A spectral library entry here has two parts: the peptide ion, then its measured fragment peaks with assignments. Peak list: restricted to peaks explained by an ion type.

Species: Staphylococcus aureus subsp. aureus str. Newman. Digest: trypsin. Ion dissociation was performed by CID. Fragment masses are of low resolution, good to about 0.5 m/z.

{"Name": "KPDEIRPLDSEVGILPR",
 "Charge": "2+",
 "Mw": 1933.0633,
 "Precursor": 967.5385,
 "mz_array": [452.3, 654.6, 655.4, 676.4, 718.9, 722.5, 732.9, 739.5, 788.7, 797.7, 852.6, 855.2, 870.5, 871.5, 903.8, 958.8, 1046.6, 1064.6, 1065.6, 1195.7, 1196.8, 1263.6, 1280.9, 1281.7, 1334.8, 1662.9, 1664.1],
 "intensity_array": [29, 195, 52, 35, 42, 29, 305, 85, 204, 736, 49, 673, 999, 334, 92, 230, 118, 667, 354, 302, 233, 34, 165, 62, 34, 36, 39],
 "annotation": ["b4-H2O", "y6", "y6 isotope", "y12++", "b13++", "b6-NH3", "y13++", "b6", "y14-H2O++", "y14++", "y8-H2O", "y15++", "y8", "y8 isotope", "y16++", "prec-H2O++", "b9-H2O", "b9", "b9 isotope", "y11", "y11 isotope", "b11-NH3", "b11", "b11 isotope", "y12-NH3", "b15", "b15 isotope"]}
Match confidence: very high, 99%

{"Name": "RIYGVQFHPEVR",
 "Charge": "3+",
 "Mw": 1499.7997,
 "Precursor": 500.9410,
 "mz_array": [242.3, 257.1, 274.2, 319.3, 393.0, 403.4, 483.3, 490.4, 561.4, 589.3, 590.4, 614.5, 637.4, 638.4, 664.1, 672.9, 717.5, 718.5, 784.5, 785.5, 864.5, 865.6, 1001.7],
 "intensity_array": [36, 113, 999, 100, 71, 52, 215, 130, 65, 303, 47, 857, 260, 50, 89, 87, 450, 109, 151, 52, 702, 237, 58],
 "annotation": ["a2", "y2-NH3", "y2", "y5++", "y6++", "y3", "y4-NH3", "b4", "a5", "b5", "b5 isotope", "b10++", "y5", "y5 isotope", "b11++ or y11-H2O++", "y11++", "b6", "b6 isotope", "y6", "y6 isotope", "b7", "b7 isotope", "b8"]}
Match confidence: very high, 99%

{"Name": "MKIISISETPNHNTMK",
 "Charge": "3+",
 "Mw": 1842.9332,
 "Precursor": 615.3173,
 "mz_array": [373.2, 471.8, 486.3, 571.6, 636.4, 676.5, 680.1, 733.5, 736.6, 773.5, 784.1, 793.2, 841.4, 842.5, 857.2, 902.6, 942.6, 1158.6],
 "intensity_array": [83, 124, 48, 87, 42, 213, 179, 37, 500, 48, 119, 999, 96, 34, 126, 44, 32, 25],
 "annotation": ["b3", "y8++", "b4", "y15+++ or y10-NH3++", "y11++", "b12++", "y12++", "b13++", "y13++", "b7", "b14++ or y14-H2O++", "y14++", "y7", "y7 isotope", "y15++", "b8", "y8", "y10"]}
Match confidence: very high, 99%

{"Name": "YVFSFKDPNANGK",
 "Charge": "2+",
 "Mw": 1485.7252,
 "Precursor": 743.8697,
 "mz_array": [479.4, 583.4, 600.3, 601.4, 612.9, 616.4, 626.3, 644.3, 645.4, 715.5, 734.7, 843.6, 887.5, 888.5, 990.6, 1077.7, 1224.7, 1283.6],
 "intensity_array": [80, 99, 999, 130, 802, 123, 94, 227, 94, 375, 730, 363, 637, 188, 177, 194, 212, 82],
 "annotation": ["b4-H2O", "y6-NH3", "y6", "y6 isotope", "y11++", "a5", "b5-H2O", "b5", "b5 isotope", "y7", "prec-H2O++", "y8", "b7", "b7 isotope", "y9", "y10", "y11", "b11"]}
Match confidence: very high, 99%